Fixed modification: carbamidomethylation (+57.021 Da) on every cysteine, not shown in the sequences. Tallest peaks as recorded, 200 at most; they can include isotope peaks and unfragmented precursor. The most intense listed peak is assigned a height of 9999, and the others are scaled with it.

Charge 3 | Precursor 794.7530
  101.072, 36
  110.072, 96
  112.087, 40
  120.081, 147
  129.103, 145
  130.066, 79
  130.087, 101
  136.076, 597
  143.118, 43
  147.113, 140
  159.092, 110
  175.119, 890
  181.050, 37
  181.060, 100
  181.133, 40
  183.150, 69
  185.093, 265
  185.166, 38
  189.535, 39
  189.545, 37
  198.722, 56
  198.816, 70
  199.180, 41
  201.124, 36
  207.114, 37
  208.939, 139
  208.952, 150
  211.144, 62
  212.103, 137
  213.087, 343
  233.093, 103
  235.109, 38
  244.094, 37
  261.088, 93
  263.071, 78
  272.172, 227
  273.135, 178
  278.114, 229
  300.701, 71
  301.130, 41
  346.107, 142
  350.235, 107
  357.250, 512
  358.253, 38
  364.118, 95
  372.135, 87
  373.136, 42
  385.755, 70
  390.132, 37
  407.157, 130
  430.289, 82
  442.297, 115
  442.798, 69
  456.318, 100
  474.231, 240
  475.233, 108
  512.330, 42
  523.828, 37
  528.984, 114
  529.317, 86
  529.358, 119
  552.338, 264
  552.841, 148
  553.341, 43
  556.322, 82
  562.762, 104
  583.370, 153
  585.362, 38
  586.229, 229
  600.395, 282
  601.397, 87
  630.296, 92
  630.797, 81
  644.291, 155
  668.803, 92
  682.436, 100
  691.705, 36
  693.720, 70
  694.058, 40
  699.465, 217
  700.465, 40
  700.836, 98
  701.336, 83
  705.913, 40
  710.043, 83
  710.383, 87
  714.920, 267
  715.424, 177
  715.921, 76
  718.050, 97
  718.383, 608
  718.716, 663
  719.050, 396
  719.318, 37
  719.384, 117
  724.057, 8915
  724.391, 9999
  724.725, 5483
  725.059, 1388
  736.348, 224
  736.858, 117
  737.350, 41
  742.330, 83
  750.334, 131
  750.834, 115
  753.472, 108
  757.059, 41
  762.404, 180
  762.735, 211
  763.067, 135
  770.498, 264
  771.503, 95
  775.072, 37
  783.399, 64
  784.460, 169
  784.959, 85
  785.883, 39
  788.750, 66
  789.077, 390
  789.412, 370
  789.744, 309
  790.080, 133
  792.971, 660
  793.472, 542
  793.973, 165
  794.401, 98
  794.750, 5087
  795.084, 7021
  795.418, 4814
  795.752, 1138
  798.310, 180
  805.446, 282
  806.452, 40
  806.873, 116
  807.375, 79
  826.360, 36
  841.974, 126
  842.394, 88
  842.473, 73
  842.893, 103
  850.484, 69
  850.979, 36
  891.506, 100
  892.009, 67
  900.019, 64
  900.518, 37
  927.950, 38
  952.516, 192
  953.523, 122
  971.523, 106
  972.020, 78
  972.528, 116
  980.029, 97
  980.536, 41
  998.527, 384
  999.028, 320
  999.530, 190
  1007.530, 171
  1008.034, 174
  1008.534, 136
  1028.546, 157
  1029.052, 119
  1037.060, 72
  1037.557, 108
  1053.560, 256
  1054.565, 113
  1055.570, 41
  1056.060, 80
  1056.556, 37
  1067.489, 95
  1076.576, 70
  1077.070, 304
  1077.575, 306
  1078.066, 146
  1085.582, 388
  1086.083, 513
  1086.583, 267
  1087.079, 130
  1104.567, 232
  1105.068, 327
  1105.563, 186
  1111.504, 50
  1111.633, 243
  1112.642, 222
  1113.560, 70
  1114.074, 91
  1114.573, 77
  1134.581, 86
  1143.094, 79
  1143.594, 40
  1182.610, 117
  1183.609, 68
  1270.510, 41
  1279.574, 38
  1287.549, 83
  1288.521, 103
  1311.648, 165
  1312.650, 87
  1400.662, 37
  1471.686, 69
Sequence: PDPNCVDRPVEGYLAVAVVRR, 0.99
Precursor mass error: +4.1 ppm; Share of listed intensity explained: 82%; Bonds covered: 17 of 20; Taxon: Homo sapiens; Observed mass: 2381.237 Da; Residues the ladder does not order: P9-E11, V19-R20
Explained peaks: {"112.087": "immonium R-NH3", "136.076": "immonium Y", "175.119": "y1", "185.093": "a2", "213.087": "b2", "300.701": "y5^2", "350.235": "y6^2", "372.135": "internal PNC", "373.136": "internal PNC+i", "385.755": "y7^2", "407.157": "b4-NH3", "430.289": "y3", "442.297": "y8^2", "442.798": "y8^2+i", "512.330": "y4-NH3", "523.828": "y9^2", "529.358": "y4", "552.338": "y10^2", "552.841": "y10^2+i", "553.341": "y10^2+2i", "583.370": "y5-NH3", "586.229": "internal PNCVD", "600.395": "y5", "601.397": "y5+i", "668.803": "b12^2", "682.436": "y6-NH3", "691.705": "y18^3", "699.465": "y6", "700.465": "y6+i", "705.913": "y13-H2O^2", "714.920": "y13^2", "715.424": "y13^2+i", "715.921": "y13^2+2i", "724.057": "y19^3", "724.391": "y19^3+i", "724.725": "y19^3+2i", "725.059": "y19^3+3i", "742.330": "internal PNCVDR", "750.334": "b13^2", "750.834": "b13^2+i", "753.472": "y7-NH3", "762.404": "y20^3", "762.735": "y20^3+i", "763.067": "y20^3+2i", "770.498": "y7", "771.503": "y7+i", "784.460": "y14-NH3^2", "784.959": "y14-NH3^2+i", "788.750": "precursor-H2O^3", "789.077": "precursor-NH3^3", "789.412": "precursor-NH3^3+i", "789.744": "precursor-NH3^3+2i", "790.080": "precursor-NH3^3+3i", "792.971": "y14^2", "793.472": "y14^2+i", "793.973": "y14^2+2i", "794.750": "precursor^3", "795.084": "precursor^3+i", "795.418": "precursor^3+2i", "795.752": "precursor^3+3i", "798.310": "b7", "806.873": "b14^2", "807.375": "b14^2+i", "841.974": "y15-NH3^2", "842.394": "b15^2", "842.473": "y15-NH3^2+i", "842.893": "b15^2+i", "850.484": "y15^2", "850.979": "y15^2+i", "891.506": "y16-NH3^2", "892.009": "y16-NH3^2+i", "900.019": "y16^2", "900.518": "y16^2+i", "971.523": "y17-NH3^2", "972.020": "y17-NH3^2+i", "972.528": "y17-NH3^2+2i", "980.029": "y17^2", "980.536": "y17^2+i", "1028.546": "y18-NH3^2", "1029.052": "y18-NH3^2+i", "1037.060": "y18^2", "1037.557": "y18^2+i", "1076.576": "y19-H2O^2", "1077.070": "y19-NH3^2", "1077.575": "y19-NH3^2+i", "1085.582": "y19^2", "1086.083": "y19^2+i", "1086.583": "y19^2+2i", "1087.079": "y19^2+3i", "1104.567": "b20^2", "1105.068": "b20^2+i", "1105.563": "b20^2+2i", "1134.581": "y20-NH3^2", "1143.094": "y20^2", "1143.594": "y20^2+i", "1279.574": "b11"}

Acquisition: Sample: Homo sapiens. Recorded for this sample: material: stimulated saliva; extract: LysC and trypsin digest; method: nano-LC C18 reversed phase, Q Exactive HF, top12 DDA HCD. Method used for fragmentation: HCD.